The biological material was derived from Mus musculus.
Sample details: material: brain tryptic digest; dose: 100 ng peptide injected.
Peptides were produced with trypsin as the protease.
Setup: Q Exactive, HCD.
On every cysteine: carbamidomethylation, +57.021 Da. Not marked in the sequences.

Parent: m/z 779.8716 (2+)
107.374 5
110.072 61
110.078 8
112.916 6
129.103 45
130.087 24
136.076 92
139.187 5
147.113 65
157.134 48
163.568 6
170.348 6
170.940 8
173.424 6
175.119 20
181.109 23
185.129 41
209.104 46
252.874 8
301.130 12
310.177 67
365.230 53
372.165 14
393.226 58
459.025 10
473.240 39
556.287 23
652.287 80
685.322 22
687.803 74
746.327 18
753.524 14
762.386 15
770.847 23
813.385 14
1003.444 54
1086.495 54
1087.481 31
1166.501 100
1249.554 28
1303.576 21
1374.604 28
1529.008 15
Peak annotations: {"110.072": "Imm-H", "129.103": "y1-H2O", "130.087": "y1-NH3", "136.076": "Imm-Y", "147.113": "y1", "157.134": "a2", "181.109": "int(AH-CO)", "185.129": "b2", "209.104": "int(AH)", "301.130": "int(HY)", "310.177": "y2", "365.230": "a4", "372.165": "int(AHY)", "393.226": "b4", "473.240": "y3", "556.287": "b5", "652.287": "y10 2+", "685.322": "b6", "687.803": "y11 2+", "746.327": "y6", "770.847": "precursor-H2O 2+", "813.385": "b7", "1003.444": "y8", "1086.495": "b10", "1166.501": "y9", "1249.554": "b11", "1303.576": "y10", "1374.604": "y11"}
Match: AIAHYEQSADYYK
Reliability: 99%
PTMs: none | Mass error: +12.0 ppm | Cleavages seen: 9 of 12 | Observed mass: 1557.729 Da | Order not fixed by the main ion series: A1-I2, S8-D10